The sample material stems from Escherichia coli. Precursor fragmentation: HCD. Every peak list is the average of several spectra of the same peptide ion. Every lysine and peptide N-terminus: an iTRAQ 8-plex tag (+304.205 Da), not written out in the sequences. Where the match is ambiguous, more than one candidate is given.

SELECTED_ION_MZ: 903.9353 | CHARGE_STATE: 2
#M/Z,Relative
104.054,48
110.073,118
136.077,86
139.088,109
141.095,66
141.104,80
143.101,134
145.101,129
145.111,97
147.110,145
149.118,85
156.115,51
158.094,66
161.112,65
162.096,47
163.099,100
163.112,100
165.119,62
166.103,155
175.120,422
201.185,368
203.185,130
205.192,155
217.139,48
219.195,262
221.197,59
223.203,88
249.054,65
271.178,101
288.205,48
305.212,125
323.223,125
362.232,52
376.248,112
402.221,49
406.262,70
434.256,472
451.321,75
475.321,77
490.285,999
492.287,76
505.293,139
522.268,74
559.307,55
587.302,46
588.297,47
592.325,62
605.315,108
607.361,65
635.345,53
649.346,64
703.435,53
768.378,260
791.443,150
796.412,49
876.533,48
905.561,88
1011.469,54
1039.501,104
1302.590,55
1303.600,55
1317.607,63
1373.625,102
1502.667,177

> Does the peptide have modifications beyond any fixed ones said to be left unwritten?
Yes. Modification entry: deamidation on N10.

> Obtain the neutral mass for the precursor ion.
The m/z less the proton mass (1.00728), all multiplied by 2, is 1805.856 Da.

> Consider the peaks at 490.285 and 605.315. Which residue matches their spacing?
The gap equals 115.030 and corresponds to asparagine (N) with deamidation, which has a residue mass of 115.027.

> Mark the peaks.
490.29 = y4 | 434.26 = b1 | 175.12 = y1 | 768.38 = y6 | 1502.67 = b12-NH3 | 505.29 = b2 | 305.21 = tag ion | 605.32 = y5 | 1039.50 = b8 | 1373.63 = y13 | 271.18 = y2-NH3 | 136.08 = Imm-Y | 406.26 = a1 | 158.09 = y1-NH3 | 649.35 = b4 | 1317.61 = b10 | 592.33 = b3 | 1303.60 = y12 iso1 | 1302.59 = y12 | 1011.47 = y9 | 796.41 = b5 | 402.22 = y3-NH3 | 104.05 = Imm-M | 288.21 = y2 | 588.30 = y5-NH3

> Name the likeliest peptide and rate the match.
EASGFGADYN(+0.98)AMIR (prob. 0.99)

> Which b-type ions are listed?
b1, b2, b3, b4, b5, b8 and b10.

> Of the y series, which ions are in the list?
y1, y2, y4, y5, y6, y9, y12 and y13.

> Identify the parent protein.
Alanine--tRNA ligase (alaS, P00957), residues 438 to 451.

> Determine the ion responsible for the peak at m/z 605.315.
It is y5 at m/z 605.315: the last 5 residues (NAMIR), charge 1+.